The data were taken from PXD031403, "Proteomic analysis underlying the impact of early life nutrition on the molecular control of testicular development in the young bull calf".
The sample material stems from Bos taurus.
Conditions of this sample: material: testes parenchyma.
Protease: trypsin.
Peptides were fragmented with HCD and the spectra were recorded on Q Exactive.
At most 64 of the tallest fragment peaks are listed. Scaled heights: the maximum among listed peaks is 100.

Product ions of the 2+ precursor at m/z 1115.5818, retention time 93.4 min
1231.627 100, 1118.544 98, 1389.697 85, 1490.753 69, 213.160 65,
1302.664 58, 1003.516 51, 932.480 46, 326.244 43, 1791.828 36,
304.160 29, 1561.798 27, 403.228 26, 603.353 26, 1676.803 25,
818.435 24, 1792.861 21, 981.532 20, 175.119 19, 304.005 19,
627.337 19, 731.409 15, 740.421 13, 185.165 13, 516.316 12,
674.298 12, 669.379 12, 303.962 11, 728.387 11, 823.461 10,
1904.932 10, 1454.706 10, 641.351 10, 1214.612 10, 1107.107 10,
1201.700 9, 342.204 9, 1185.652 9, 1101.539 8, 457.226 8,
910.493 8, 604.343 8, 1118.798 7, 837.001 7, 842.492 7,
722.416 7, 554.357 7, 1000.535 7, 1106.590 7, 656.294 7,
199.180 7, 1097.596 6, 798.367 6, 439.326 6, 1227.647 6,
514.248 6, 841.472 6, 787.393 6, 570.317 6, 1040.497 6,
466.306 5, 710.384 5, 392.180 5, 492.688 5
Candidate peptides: {"VLILDDATSALDANSQSLVER": "99%"}
Modified residues: none
Bonds covered: 19 of 20
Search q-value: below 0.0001
From protein: Antigen peptide transporter 1 (TAP1, A6QPZ6)
Protein positions: 663-683
Species: Bos taurus
Neutral mass: 2229.149 Da
Order not fixed by the main ion series: V1-L2
Labelled peaks:
175.119	y1
185.165	a2
213.160	b2
304.160	y2
326.244	b3
342.204	int. ILD
403.228	y3
439.326	b4
457.226	int. ILDD
516.316	y4
554.357	b5
603.353	y5
669.379	b6
722.416	b7-H2O
731.409	y6
740.421	b7
818.435	y7
823.461	b8-H2O
841.472	b8
910.493	b9-H2O
932.480	y8
981.532	b10-H2O
1003.516	y9
1101.539	y10-NH3
1106.590	prec-H2O²⁺
1118.544	y10
1214.612	y11-NH3
1227.647	b12
1231.627	y11
1302.664	y12
1389.697	y13
1490.753	y14
1561.798	y15
1676.803	y16
1791.828	y17
1904.932	y18